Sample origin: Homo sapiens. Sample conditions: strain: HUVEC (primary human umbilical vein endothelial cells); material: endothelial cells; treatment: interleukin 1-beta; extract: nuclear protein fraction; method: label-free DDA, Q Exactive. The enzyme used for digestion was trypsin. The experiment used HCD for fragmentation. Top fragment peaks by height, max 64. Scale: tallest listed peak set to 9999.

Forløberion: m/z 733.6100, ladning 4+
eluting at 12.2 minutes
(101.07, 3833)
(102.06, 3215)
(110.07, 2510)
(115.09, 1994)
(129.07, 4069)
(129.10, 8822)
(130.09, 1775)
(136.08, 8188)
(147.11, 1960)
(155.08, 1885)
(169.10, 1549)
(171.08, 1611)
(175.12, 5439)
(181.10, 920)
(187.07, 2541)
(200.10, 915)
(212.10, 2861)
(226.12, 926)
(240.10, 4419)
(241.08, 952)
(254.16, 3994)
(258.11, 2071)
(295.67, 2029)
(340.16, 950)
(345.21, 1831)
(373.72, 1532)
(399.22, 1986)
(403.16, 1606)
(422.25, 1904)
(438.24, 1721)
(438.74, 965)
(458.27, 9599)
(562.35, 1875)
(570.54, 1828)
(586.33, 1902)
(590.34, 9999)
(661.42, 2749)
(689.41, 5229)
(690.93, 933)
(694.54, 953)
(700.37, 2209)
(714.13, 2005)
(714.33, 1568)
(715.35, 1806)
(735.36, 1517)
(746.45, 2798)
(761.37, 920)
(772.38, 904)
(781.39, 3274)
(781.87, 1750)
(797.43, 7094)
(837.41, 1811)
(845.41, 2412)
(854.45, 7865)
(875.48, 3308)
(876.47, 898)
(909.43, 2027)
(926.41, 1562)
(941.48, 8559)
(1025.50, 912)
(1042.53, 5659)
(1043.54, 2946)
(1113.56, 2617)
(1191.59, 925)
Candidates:
1. PRPAPAVGEAEDKENQQATSGPNQPSVR with an M+1 precursor [low]
2. PRPAPAVGEAEDKENQQ(deam)ATSGPNQPSVR [very low]
Organism: Homo sapiens
Peak annotations (top candidate): 101.07 = immonium Q; 102.06 = immonium E; 155.08 = GP internal; 169.10 = PA internal; 175.12 = y1; 187.07 = GE internal; 200.10 = QA internal; 212.10 = PN internal; 226.12 = QP internal; 240.10 = GEA-H2O internal; 254.16 = b2; 258.11 = GEA internal; 295.67 = b6^2; 340.16 = PNQ internal; 345.21 = b7^2; 373.72 = b8^2; 399.22 = y7^2; 422.25 = b4; 438.24 = b9^2; 458.27 = y4; 562.35 = a6; 586.33 = y5; 590.34 = b6; 661.42 = a7; 689.41 = b7; 700.37 = y6; 715.35 = b14-H2O^2; 772.38 = b15-H2O^2; 781.39 = b15^2; 797.43 = y7; 837.41 = y8-NH3; 845.41 = b16^2; 854.45 = y8; 875.48 = b9; 909.43 = b17^2; 941.48 = y9; 1025.50 = y10-NH3; 1042.53 = y10; 1113.56 = y11